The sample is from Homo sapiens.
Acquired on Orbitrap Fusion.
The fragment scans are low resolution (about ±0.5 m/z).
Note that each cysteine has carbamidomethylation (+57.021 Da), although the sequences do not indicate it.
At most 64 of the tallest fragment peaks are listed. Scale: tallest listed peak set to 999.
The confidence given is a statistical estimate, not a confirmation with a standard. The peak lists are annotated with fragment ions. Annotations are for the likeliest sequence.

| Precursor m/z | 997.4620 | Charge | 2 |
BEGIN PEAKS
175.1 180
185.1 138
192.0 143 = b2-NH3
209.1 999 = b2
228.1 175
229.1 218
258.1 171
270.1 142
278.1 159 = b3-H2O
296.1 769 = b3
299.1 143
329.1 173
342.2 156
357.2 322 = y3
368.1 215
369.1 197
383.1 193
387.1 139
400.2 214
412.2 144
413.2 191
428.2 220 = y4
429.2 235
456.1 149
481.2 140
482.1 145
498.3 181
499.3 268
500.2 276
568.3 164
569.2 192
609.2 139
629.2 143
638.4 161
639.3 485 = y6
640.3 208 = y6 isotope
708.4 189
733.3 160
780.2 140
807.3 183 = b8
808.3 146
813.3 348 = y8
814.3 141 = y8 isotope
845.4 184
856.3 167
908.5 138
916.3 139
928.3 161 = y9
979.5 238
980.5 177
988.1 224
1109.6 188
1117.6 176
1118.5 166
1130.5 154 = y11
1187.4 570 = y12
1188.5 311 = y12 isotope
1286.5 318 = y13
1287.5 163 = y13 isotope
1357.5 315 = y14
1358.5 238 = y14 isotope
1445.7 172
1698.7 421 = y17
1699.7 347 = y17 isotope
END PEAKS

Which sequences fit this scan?
AHSPMIAVGSDDSSPNAMAK(+8.01) - 99%

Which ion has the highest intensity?
m/z 209.1 corresponds to b2, i.e. the first 2 residues (AH), charge 1+.

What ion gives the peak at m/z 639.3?
The peak at m/z 639.3 is the ion y6, which here means the last 6 residues (PNAMAK), charge 1+.